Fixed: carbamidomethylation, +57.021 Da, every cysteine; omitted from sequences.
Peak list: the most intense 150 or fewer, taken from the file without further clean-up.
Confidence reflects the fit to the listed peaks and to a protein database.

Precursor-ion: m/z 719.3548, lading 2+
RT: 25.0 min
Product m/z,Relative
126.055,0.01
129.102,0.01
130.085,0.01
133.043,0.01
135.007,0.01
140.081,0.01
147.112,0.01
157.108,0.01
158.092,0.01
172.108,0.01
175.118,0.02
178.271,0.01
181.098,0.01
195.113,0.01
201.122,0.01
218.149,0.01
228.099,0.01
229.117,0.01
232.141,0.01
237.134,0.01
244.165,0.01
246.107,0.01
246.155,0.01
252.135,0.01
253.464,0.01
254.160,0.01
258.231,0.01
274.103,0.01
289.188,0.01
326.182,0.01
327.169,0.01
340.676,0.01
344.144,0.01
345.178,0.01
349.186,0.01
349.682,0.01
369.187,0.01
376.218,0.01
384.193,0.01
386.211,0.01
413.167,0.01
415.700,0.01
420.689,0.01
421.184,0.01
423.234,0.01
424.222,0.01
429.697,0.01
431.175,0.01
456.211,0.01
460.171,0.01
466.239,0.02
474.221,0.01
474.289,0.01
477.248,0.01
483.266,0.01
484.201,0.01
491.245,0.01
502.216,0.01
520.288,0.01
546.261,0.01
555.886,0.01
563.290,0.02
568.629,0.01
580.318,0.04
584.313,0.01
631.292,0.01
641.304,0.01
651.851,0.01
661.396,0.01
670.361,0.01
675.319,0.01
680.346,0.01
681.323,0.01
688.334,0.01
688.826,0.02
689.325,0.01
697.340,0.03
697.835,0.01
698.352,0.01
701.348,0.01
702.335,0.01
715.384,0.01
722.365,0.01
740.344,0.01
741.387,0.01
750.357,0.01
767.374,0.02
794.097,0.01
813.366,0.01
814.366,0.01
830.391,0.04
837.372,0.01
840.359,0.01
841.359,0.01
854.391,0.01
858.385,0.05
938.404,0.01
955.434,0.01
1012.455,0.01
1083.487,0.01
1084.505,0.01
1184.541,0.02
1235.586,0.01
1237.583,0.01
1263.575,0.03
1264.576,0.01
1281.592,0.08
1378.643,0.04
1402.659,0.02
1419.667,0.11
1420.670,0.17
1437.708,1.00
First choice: RPTAGTNCPPPGGR, 99%
Molecular formula: C58H96N22O19S
Precursor error: +0.5 ppm
Matched intensity: 21%
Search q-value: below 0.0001
Stretches of unproven order: P11-G12
Peak labels:
| m/z | ion |
|---|---|
| 175.118 | y1 |
| 232.141 | y2 |
| 386.211 | y4 |
| 580.318 | y6 |
| 740.344 | y7 |
| 854.391 | y8 |
| 1012.455 | y10 |
| 1083.487 | y11 |
| 1184.541 | y12 |
| 1281.592 | y13 |
| 641.304 | y13 2+ |
| 254.160 | b2 |
| 483.266 | b5 |
| 584.313 | b6 |
| 349.682 | b7 2+ |
| 858.385 | b8 |
| 429.697 | b8 2+ |
| 955.434 | b9 |
| 1263.575 | b13 |
| 157.108 | y1-H2O |
| 158.092 | y1-NH3 |
| 369.187 | y4-NH3 |
| 563.290 | y6-NH3 |
| 837.372 | y8-NH3 |
| 237.134 | b2-NH3 |
| 466.239 | b5-NH3 |
| 680.346 | b7-H2O |
| 681.323 | b7-NH3 |
| 340.676 | b7-H2O 2+ |
| 841.359 | b8-NH3 |
| 420.689 | b8-H2O 2+ |
| 421.184 | b8-NH3 2+ |
| 938.404 | b9-NH3 |
| 830.391 | a8 |
| 1235.586 | a13 |
| 133.043 | C(cam) immonium |
| 1264.576 | b13 isotope |

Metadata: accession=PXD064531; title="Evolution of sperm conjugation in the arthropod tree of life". Recorded for this sample: organism: Cuerna striata; material: spermatostyles (pooled from several males); extract: SDS-PAGE gel slice, in-gel tryptic digest; fraction: gel slice 2. Proteins were digested with trypsin. Note that the instrument was Orbitrap Fusion Lumos.